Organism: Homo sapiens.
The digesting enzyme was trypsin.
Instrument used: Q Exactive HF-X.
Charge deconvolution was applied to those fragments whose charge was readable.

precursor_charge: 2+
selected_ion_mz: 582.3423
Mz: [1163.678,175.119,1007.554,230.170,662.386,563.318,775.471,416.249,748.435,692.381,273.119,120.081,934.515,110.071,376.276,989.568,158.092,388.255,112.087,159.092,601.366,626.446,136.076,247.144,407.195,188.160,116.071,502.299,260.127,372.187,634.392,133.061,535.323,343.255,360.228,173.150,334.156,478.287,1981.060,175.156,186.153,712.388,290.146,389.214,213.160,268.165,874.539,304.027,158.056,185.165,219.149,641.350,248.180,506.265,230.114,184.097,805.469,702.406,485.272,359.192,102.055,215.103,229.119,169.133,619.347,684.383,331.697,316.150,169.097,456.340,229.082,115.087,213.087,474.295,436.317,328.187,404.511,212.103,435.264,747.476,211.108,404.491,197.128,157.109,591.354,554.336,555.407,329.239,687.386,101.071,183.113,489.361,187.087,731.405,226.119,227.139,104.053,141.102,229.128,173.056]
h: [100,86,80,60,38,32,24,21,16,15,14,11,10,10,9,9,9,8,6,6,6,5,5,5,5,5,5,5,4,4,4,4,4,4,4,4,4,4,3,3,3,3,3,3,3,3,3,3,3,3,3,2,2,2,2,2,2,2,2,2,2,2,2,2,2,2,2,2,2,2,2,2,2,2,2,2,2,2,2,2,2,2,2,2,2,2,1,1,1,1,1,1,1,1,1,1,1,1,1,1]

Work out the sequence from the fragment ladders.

At charge 2+, a precursor m/z of 582.3423 gives a neutral mass of 1162.670 Da.

y series, reading in from the C-terminus, initial value water plus a proton (19.018):
y1 175.119: +156.101 = R
y2 290.146: +115.027 = D
y3 389.214: +99.068 = V
y4 502.299: +113.085 = L/I
y5 601.366: +99.067 = V
y6 748.435: +147.069 = F
The last y ion falls 415.24 short of MH+, which corresponds to W with the terminal +229.16

For the b series, read from the N-terminus and start from a proton (1.007):
b1 416.249: +415.242 = W with the terminal +229.16
b2 563.318: +147.069 = F
b3 662.386: +99.068 = V
b4 775.471: +113.085 = L/I
b5 874.539: +99.068 = V
b6 989.568: +115.029 = D
Interval from the last b ion to the full peptide (MH+ less H2O): 156.10 = R

The match is [TMT6plex]-WFVLVDR (calculated mass 1162.670 Da). The ladders do not distinguish L from I.

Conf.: 0.99
Fragment annotation:
m/z 112.087: imm. R-NH3
m/z 120.081: imm. F
m/z 157.109: y1-H2O
m/z 158.092: y1-NH3
m/z 159.092: imm. W
m/z 175.119: y1
m/z 185.165: VL-CO internal
m/z 213.160: VL internal
m/z 215.103: VD internal
m/z 219.149: FV-CO internal
m/z 230.170: cleaved tag
m/z 247.144: FV internal
m/z 273.119: y2-NH3
m/z 290.146: y2
m/z 328.187: LVD internal
m/z 360.228: FVL internal
m/z 372.187: y3-NH3
m/z 388.255: a1
m/z 389.214: y3
m/z 416.249: b1
m/z 485.272: y4-NH3
m/z 502.299: y4
m/z 535.323: a2
m/z 563.318: b2
m/z 601.366: y5
m/z 634.392: a3
m/z 662.386: b3
m/z 731.405: y6-NH3
m/z 747.476: a4
m/z 748.435: y6
m/z 775.471: b4
m/z 874.539: b5
m/z 989.568: b6
m/z 1163.678: prec